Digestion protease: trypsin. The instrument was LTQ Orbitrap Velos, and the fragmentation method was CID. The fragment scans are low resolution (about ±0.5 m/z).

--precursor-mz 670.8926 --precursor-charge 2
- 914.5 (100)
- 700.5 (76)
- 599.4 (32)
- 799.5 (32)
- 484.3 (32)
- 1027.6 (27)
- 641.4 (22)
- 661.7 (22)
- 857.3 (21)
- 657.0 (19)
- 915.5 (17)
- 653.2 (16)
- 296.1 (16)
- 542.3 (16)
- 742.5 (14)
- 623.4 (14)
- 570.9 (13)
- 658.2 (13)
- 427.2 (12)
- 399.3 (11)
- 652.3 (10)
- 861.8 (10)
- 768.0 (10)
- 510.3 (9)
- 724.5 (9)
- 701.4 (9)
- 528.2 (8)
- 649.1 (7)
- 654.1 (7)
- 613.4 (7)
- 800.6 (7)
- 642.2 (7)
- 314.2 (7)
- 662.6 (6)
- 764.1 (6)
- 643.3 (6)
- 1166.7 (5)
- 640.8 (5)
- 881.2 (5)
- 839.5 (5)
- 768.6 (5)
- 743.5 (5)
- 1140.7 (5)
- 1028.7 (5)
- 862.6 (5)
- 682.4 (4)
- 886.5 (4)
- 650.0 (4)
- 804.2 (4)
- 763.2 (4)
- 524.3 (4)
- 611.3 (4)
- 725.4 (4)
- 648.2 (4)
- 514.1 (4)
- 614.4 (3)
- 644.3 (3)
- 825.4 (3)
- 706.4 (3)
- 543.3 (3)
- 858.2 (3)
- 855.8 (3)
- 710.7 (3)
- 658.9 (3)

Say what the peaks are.
484.3: y4; 599.4: y5 +D; 700.5: y6 +T; 799.5: y7 +V; 914.5: y8 +D; 1027.6: y9 +I; 1140.7: y10 +L; 570.9: y10^2; 314.2: b3 +LSL; 427.2: b4 +I; 542.3: b5 +D; 641.4: b6 +V; 742.5: b7 +T; 857.3: b8 +D; 1166.7: b11 +PVL; 682.4: y6-H2O; 296.1: b3-H2O; 524.3: b5-H2O; 623.4: b6-H2O; 724.5: b7-H2O; 839.5: b8-H2O; 399.3: a4; 613.4: a6; 543.3: b5 iso1; 642.2: b6 iso1; 701.4: y6 iso1; 725.4: b7-H2O iso1; 743.5: b7 iso1; 800.6: y7 iso1; 858.2: b8 iso1; 915.5: y8 iso1; 1028.7: y9 iso1

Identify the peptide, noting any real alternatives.
LSLIDVTDPVLR (confidence 0.99)

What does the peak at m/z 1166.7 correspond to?
m/z 1166.7 represents b11, namely the first 11 residues (LSLIDVTDPVL), charge 1+.

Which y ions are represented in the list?
y4, y5, y6, y7, y8, y9 and y10.